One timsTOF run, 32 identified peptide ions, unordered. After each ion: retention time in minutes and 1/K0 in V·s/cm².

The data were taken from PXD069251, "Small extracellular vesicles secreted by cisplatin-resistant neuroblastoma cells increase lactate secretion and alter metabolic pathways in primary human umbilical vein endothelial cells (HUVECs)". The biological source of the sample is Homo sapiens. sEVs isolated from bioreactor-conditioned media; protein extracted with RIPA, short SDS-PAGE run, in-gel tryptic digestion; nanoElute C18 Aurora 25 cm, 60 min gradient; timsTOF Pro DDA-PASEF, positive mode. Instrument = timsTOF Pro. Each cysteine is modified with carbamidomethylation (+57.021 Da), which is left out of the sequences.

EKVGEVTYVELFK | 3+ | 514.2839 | 35.2 min | 0.822
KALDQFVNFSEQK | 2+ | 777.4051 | 28.8 min | 1.019
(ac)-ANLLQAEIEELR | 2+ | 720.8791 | 24.1 min | 1.007
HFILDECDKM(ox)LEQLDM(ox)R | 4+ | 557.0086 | 31.7 min | 0.806
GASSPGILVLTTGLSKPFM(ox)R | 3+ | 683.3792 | 44.3 min | 0.920
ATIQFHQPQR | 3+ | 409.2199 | 14.1 min | 0.721
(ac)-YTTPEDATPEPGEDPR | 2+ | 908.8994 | 24.0 min | 1.083
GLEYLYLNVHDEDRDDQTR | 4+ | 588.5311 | 30.5 min | 0.829
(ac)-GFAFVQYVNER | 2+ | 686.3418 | 43.5 min | 0.967
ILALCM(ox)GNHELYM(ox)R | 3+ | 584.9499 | 25.6 min | 0.837
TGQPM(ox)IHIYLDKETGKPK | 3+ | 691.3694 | 18.9 min | 0.930
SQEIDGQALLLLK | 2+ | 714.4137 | 41.8 min | 1.004
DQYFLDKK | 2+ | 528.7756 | 16.6 min | 0.858
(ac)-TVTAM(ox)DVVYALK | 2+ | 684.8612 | 36.1 min | 1.005
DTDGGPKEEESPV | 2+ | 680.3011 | 14.8 min | 0.908
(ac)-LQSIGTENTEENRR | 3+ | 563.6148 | 15.9 min | 0.855
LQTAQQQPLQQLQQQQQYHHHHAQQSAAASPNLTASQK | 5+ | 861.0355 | 19.0 min | 1.029
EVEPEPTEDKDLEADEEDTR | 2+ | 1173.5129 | 20.6 min | 1.192
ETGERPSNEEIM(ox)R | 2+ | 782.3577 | 9.8 min | 1.008
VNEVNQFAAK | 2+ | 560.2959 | 16.1 min | 0.894
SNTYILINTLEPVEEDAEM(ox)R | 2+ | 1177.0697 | 45.8 min | 1.258
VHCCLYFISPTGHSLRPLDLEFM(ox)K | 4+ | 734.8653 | 40.3 min | 0.904
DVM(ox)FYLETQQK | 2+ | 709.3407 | 31.6 min | 0.995
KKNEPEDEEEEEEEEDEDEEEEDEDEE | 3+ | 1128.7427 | 18.1 min | 1.011
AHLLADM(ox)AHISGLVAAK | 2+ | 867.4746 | 26.1 min | 1.112
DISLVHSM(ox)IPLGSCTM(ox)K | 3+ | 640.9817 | 32.4 min | 0.843
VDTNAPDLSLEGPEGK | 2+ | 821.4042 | 28.5 min | 1.022
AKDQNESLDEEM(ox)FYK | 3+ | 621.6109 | 20.7 min | 0.818
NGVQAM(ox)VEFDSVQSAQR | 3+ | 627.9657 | 26.1 min | 0.883
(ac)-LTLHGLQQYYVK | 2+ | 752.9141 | 35.7 min | 1.056
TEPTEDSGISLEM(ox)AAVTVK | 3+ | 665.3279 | 33.6 min | 0.919
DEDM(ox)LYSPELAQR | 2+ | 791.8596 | 28.7 min | 1.006